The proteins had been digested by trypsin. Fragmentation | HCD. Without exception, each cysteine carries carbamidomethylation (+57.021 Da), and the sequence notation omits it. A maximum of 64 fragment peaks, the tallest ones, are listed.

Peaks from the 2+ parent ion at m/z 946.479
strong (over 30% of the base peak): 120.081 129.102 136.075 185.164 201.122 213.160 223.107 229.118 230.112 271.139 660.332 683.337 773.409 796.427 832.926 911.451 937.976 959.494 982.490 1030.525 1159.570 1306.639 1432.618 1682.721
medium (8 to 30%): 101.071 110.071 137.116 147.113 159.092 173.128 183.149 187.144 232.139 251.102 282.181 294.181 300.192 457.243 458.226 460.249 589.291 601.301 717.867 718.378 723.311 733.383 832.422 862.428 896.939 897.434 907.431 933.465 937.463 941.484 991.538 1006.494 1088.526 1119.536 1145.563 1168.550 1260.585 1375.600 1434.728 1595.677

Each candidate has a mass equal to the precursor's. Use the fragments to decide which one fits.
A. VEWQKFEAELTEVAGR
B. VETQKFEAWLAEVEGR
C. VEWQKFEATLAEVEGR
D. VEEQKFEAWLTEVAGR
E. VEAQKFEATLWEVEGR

The answer is VETQKFEAWLAEVEGR, option B. Looking at matched b and y ions, we get 4 for A, 19 for B, 9 for C, 4 for D and 6 for E.

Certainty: 99%
Peak identities:
1306.639,y11
1159.570,y10
229.118,b2
959.494,y8
773.409,y7
1030.525,y9
660.332,y6
937.976,p-17^2+
201.122,a2
230.112,int. TQ
832.926,y14^2+ isotope
120.081,imm. F
832.422,y14^2+
1434.728,y12
232.139,y2
733.383,b6
717.867,y12^2+
460.249,y4
101.071,imm. Q
897.434,y15^2+ isotope
862.428,b7
458.226,b4
941.484,y8-18
937.463,p-18^2+
589.291,y5
933.465,b8
896.939,y15^2+
159.092,imm. W
1119.536,b9